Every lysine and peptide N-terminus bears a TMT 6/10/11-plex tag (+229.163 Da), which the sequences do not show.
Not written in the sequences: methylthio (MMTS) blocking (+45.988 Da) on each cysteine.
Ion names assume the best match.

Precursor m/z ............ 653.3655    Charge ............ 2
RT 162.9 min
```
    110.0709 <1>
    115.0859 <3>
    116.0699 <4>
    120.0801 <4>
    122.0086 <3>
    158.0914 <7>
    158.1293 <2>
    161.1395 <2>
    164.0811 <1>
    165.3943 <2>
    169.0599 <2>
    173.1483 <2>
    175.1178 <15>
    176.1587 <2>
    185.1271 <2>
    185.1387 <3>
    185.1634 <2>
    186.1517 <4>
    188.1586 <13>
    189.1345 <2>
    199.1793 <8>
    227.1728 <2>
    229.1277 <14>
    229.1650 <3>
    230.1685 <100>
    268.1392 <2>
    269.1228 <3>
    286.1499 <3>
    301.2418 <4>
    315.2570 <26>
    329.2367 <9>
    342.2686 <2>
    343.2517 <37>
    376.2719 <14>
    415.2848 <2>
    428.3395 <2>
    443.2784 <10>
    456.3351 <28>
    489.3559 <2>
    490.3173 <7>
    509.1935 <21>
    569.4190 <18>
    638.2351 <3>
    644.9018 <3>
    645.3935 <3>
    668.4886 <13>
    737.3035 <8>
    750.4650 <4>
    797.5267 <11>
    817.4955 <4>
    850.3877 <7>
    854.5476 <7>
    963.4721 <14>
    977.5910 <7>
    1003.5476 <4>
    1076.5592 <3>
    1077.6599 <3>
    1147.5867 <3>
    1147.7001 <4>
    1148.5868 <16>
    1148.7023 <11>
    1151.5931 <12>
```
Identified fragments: 175.1178 y1, 509.1935 y4, 638.2351 y5, 737.3035 y6, 850.3877 y7, 963.4721 y8, 343.2517 b1, 456.3351 b2, 569.4190 b3, 668.4886 b4, 797.5267 b5, 854.5476 b6, 1003.5476 b7, 158.0914 y1-NH3, 286.1499 y2-NH3, 315.2570 a1, 428.3395 a2, 199.1793 II-CO internal, 227.1728 II internal, 230.1685 cleaved tag
Peptide call: LIIVEGCQR
Estimated probability: 0.90
Modifications: only the fixed ones; Elemental formula: C53[13C]4H101N14[15N]O15S2; Precursor error: +1.3 ppm; Intensity explained: 63%; Backbone bonds with an ion: 8 of 8; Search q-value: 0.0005; Measured neutral mass: 1304.716 Da; Residues the ladder does not order: none

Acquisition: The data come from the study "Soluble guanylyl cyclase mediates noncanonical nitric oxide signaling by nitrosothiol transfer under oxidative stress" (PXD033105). The study's record names Mus musculus and Rattus norvegicus. Protein digestion was performed with trypsin. The spectra were recorded on Q Exactive HF.